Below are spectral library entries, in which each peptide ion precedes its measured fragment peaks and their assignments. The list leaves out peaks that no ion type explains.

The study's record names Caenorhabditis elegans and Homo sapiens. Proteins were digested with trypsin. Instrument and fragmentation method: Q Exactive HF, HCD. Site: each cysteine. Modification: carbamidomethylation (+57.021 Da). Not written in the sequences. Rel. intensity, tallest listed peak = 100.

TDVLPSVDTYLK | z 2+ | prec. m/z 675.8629
316.150 [100] = b3, 217.082 [98] = b2, 922.490 [80] = y8
129.103 [35] = y1-H2O, 136.076 [30] = immonium Y, 147.113 [26] = y1
399.187 [22] = int(PSVD), 130.087 [17] = y1-NH3, 288.157 [17] = a3
524.309 [16] = y4, 189.087 [14] = a2, 825.440 [13] = y7
663.303 [11] = int(PSVDTY), 260.196 [11] = y2, 1035.572 [11] = y9
461.748 [10] = y8 2+
Probability: 0.99

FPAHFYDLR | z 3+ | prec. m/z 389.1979
120.081 [100] = immonium F, 86.097 [60] = immonium L/I, 288.203 [37] = y2
110.072 [29] = immonium H, 175.119 [13] = y1, 713.361 [11] = y5
209.104 [9] = int(AH), 136.076 [8] = immonium Y, 201.123 [8] = int(DL-CO)
425.714 [7] = y6 2+, 566.295 [6] = y4, 229.117 [5] = int(DL)
306.156 [4] = int(PAH), 285.135 [4] = int(HF), 403.231 [3] = y3
257.139 [3] = int(HF-CO), 271.176 [3] = y2-NH3
Probability: 0.99